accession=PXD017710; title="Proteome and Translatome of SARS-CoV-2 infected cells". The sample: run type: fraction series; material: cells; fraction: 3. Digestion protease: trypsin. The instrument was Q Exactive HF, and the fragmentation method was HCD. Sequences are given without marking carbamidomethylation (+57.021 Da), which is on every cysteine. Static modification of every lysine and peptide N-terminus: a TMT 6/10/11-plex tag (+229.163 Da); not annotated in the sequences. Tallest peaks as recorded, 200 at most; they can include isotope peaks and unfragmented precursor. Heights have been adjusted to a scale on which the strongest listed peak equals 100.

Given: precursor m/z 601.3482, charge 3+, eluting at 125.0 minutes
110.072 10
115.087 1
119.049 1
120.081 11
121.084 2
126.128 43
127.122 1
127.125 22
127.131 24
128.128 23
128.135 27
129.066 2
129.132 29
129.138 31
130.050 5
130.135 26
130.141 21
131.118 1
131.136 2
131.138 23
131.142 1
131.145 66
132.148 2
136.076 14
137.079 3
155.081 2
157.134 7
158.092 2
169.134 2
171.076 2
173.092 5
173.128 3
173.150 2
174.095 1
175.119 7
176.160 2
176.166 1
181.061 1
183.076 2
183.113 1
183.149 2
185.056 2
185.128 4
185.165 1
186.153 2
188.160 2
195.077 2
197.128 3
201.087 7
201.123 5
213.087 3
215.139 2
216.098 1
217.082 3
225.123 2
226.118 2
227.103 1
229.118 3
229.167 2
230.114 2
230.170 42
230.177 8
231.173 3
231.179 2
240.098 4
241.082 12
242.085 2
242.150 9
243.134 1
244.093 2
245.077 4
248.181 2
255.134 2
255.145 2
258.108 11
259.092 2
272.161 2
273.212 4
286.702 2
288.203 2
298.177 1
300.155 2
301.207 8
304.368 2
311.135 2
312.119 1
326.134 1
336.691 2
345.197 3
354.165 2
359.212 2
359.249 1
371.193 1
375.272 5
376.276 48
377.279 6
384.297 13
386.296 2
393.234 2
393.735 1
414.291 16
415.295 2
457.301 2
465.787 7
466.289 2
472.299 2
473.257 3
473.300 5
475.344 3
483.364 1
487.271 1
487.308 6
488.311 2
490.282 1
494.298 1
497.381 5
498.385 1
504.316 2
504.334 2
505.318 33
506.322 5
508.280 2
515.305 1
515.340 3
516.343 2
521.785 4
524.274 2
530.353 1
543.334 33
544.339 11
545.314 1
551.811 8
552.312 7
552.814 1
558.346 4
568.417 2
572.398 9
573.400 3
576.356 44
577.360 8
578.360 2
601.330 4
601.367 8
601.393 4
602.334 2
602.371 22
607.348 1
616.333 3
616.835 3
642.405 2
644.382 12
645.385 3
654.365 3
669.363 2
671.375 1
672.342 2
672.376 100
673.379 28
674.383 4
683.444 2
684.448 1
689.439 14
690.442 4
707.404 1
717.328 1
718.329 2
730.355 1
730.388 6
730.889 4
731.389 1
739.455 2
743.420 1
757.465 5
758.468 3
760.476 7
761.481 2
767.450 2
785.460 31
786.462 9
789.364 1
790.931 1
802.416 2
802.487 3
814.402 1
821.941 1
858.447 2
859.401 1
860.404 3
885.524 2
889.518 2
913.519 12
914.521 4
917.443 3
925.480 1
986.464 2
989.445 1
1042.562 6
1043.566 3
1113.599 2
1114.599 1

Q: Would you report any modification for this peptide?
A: No modifications to list.

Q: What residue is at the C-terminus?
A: Lysine (K).

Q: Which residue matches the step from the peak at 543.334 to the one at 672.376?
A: For a gap of 129.042, the match is glutamate (E), with residue mass 129.043.

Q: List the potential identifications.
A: ALEELQEALAEK (confidence 99%)

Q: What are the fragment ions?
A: y1 at 376.276, y2 at 505.318, y3 at 576.356, y4 at 689.439, y5 at 760.476, y6 at 889.518, b1 at 301.207, b2 at 414.291, b3 at 543.334, b4 at 672.376, b5 at 785.460, b6 at 913.519, b7 at 1042.562, b8 at 1113.599, y1-NH3 at 359.249, y2-H2O at 487.308, y3-H2O at 558.346, b4-H2O at 654.365, b5-H2O at 767.450, a1 at 273.212, a2 at 386.296, a3 at 515.340, a4 at 644.382, a5 at 757.465, a6 at 885.524, internal AL-CO at 157.134, internal EA-CO at 173.092, internal EA-H2O at 183.076, internal AL at 185.128, internal EA at 201.087, internal LE-CO at 215.139, internal LE-H2O at 225.123, internal QE-CO at 230.114, internal QE-H2O at 240.098, internal EE-H2O at 241.082, internal LQ at 242.150, internal LE at 243.134, internal QE at 258.108, internal EE at 259.092, internal ELQ at 371.193, whole tag at 230.170, reporter at 126.128, reporter at 127.122, reporter at 127.125, reporter at 127.131, reporter at 128.128, reporter at 128.135, reporter at 129.132, reporter at 129.138, reporter at 130.135, reporter at 130.141, reporter at 131.136, reporter at 131.138, reporter at 131.142, reporter at 131.145, reporter isotope at 132.148, internal EA-CO isotope at 174.095, whole tag isotope at 231.173, internal EE-H2O isotope at 242.085, y1 isotope at 377.279, b2 isotope at 415.295, y2-H2O isotope at 488.311, y2 isotope at 506.322, a3 isotope at 516.343, b3 isotope at 544.339, y3 isotope at 577.360, y3 2nd isotope at 578.360, a4 isotope at 645.385, b4 isotope at 673.379, b4 2nd isotope at 674.383, y4 isotope at 690.442, a5 isotope at 758.468, y5 isotope at 761.481, b5 isotope at 786.462, b6 isotope at 914.521, b7 isotope at 1043.566, b8 isotope at 1114.599

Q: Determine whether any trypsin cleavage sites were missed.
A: Missed cleavages: none.

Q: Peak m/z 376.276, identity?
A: The m/z 376.276 peak is y1, meaning the last residue (K), charge 1+.